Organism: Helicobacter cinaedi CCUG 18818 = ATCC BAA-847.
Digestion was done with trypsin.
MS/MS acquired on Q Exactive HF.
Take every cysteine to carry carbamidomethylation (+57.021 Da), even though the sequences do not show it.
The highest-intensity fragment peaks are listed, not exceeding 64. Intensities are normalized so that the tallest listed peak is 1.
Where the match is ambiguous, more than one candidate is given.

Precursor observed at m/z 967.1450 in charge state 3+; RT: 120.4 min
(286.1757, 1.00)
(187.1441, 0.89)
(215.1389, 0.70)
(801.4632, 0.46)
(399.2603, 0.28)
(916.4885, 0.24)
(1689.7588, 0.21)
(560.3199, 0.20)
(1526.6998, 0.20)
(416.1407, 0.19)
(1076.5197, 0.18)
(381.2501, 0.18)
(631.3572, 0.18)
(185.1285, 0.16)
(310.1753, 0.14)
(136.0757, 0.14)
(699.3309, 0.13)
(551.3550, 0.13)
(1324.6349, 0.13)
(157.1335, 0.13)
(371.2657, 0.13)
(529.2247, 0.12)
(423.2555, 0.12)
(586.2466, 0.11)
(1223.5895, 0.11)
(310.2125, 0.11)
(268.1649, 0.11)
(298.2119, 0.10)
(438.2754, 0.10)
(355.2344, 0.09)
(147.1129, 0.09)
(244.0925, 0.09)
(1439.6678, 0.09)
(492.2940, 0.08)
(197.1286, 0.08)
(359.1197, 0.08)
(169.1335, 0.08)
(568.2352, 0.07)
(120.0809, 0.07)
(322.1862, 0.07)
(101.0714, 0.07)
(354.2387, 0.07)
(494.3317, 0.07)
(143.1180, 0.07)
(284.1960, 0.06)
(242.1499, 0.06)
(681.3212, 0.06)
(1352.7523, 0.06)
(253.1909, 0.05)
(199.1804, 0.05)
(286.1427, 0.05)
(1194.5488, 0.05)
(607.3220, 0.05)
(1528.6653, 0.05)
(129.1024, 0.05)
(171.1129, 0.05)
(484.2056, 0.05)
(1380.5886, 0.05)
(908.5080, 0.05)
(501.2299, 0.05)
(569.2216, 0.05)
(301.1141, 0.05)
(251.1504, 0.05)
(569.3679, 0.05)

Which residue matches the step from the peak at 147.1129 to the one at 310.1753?
Observed 163.0624, residue mass 163.0633, matched to tyrosine (Y).

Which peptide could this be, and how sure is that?
TIALLGLGDQDIYSDTFCN[Deamidated]GIAHIYK
P(correct): 99%
Alternatives: none close

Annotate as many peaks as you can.
y(1): 147.1129
y(2): 310.1753
y(4): 560.3199
y(5): 631.3572
y(7): 801.4632
y(8): 916.4885
y(9): 1076.5197
y(10): 1223.5895
y(11): 1324.6349
y(12): 1439.6678
y(13): 1526.6998
y(14): 1689.7588
y(21)^2: 1194.5488
b(2): 215.1389
b(3): 286.1757
b(4): 399.2603
b(6): 569.3679
y(1)-18: 129.1024
b(2)-18: 197.1286
b(3)-18: 268.1649
b(4)-18: 381.2501
b(5)-18: 494.3317
b(6)-18: 551.3550
a(2): 187.1441
a(4): 371.2657
internal LG-28: 143.1180
internal IA-28: 157.1335
internal LG: 171.1129
internal IA: 185.1285
internal GIA: 242.1499
internal DQ: 244.0925
internal HI: 251.1504
internal LLG: 284.1960
internal IAL: 298.2119
internal GDQ: 301.1141
internal IAH: 322.1862
internal ALLG: 355.2344
internal DQD: 359.1197
internal GDQD: 416.1407
immonium Q: 101.0714
immonium F: 120.0809
immonium Y: 136.0757

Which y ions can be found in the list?
y1, y2, y4, y5, y7, y8, y9, y10, y11, y12, y13, y14 and y21.

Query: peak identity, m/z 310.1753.
The annotation at m/z 310.1753 is y(2), which stands for the last 2 residues (YK), charge 1+.

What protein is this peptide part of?
Flavodoxin (fldA, A0AAI8MQU1), residues 80 to 105.